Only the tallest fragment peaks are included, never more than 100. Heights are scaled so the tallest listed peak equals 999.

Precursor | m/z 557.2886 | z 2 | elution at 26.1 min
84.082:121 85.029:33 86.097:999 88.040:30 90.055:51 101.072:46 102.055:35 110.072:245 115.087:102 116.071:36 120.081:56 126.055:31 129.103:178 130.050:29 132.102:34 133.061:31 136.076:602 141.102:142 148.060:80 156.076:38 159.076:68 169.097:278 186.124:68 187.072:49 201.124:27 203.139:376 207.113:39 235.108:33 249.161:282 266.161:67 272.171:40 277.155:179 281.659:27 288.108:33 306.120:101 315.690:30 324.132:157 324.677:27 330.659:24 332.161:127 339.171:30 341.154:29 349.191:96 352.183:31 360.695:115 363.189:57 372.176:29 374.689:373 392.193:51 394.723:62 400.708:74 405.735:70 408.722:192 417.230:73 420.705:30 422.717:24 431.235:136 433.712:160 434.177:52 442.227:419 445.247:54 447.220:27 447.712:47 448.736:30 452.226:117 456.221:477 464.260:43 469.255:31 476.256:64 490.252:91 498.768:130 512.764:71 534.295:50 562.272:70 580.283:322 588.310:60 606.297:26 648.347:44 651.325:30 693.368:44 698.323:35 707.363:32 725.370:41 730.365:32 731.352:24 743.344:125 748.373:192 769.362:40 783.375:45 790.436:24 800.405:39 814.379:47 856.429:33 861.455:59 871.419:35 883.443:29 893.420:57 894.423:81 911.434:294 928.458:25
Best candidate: GEHKQPAYLA, 99%
Modified residues: none | Precursor mass error: +1.1 ppm | Bond coverage: 8 of 9 | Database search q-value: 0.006 | Protein match: Glutathione S-transferase F9 (GSTF9, O80852) | Residues: 37-46 | Peptide ends: one end was not made by the enzyme
Fragment ions:
m/z 86.097: Imm-L/I
m/z 136.076: Imm-Y
m/z 456.221: b8++
m/z 203.139: y2
m/z 374.689: b7++
m/z 580.283: b5
m/z 911.434: b8
m/z 249.161: internal YL-CO
m/z 169.097: internal PA
m/z 110.072: Imm-H
m/z 748.373: b7
m/z 277.155: internal YL
m/z 324.132: b3
m/z 141.102: internal PA-CO
m/z 332.161: internal PAY
m/z 84.082: Imm-K-NH3
m/z 452.226: b4
m/z 306.120: b3-H2O
m/z 894.423: b8-NH3
m/z 512.764: b9++
m/z 562.272: b5-H2O
m/z 159.076: a2
m/z 266.161: internal HK
m/z 893.420: b8-H2O
m/z 445.247: internal PAYL
m/z 90.055: y1
m/z 534.295: y5
m/z 187.072: b2
m/z 447.712: b8-NH3++
m/z 101.072: Imm-Q
m/z 464.260: y8++
m/z 207.113: internal AY-CO
m/z 102.055: Imm-E
m/z 235.108: internal AY
m/z 730.365: b7-H2O
m/z 339.171: b6++
m/z 883.443: a8
m/z 447.220: b8-H2O++
m/z 790.436: y7
m/z 731.352: b7-NH3
m/z 330.659: b6-NH3++

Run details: Organism(s): Arabidopsis thaliana. Sample details: material: Leaf; genotype: wild type; treatment: salicylic acid. Proteins were proteolysed with trypsin. What were the spectra measured on? Q Exactive HF.